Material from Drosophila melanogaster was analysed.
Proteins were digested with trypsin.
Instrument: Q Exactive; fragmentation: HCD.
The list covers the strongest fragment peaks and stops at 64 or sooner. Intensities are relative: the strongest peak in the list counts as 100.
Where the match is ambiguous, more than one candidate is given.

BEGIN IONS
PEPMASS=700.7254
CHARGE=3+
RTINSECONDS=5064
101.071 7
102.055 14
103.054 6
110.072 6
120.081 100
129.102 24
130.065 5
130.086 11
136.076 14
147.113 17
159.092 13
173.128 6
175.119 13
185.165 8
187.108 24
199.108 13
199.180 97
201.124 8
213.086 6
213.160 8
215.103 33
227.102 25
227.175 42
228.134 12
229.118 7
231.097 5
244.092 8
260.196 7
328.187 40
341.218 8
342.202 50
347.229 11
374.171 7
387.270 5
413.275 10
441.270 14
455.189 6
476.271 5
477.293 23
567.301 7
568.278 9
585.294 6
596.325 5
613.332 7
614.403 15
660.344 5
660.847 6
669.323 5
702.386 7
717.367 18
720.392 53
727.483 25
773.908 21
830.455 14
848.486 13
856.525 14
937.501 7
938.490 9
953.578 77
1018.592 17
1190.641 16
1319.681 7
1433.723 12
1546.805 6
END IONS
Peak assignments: {"y1": 147.113, "y2": 260.196, "y3": 347.229, "y4": 476.271, "y6": 720.392, "y7": 848.486, "y9": 1018.592, "y11": 1190.641, "y12": 1319.681, "y12++": 660.344, "y13": 1433.723, "y13++": 717.367, "y14": 1546.805, "y14++": 773.908, "y15++": 830.455, "y17++": 937.501, "b2": 227.175, "b3": 342.202, "b4": 441.270, "y1-H2O": 129.102, "y1-NH3": 130.086, "y6-H2O": 702.386, "a2": 199.180, "a4": 413.275, "internal SL-CO": 173.128, "internal VL-CO": 185.165, "internal DV-CO": 187.108, "internal SL": 201.124, "internal VL": 213.160, "internal DV": 215.103, "internal LN": 228.134, "internal LD": 229.118, "internal NE": 244.092, "internal LDV": 328.187, "internal LLN": 341.218, "internal PFE": 374.171, "immonium E": 102.055, "immonium F": 120.081, "y12++ isotope": 660.847}
Proposed sequence: LLDVLLNEGDGLKPFESLK
Match confidence: 99%
Monoisotopic mass: 2099.1514 Da | Error: +1.4 ppm | Backbone bonds with an ion: 14 of 18 | Protein match: Zinc finger 30C (zf30C, O44122) | Location: 286-304 | Observed mass: 2099.154 Da | Stretches of unproven order: G9-D10, G11-L12, P14-F15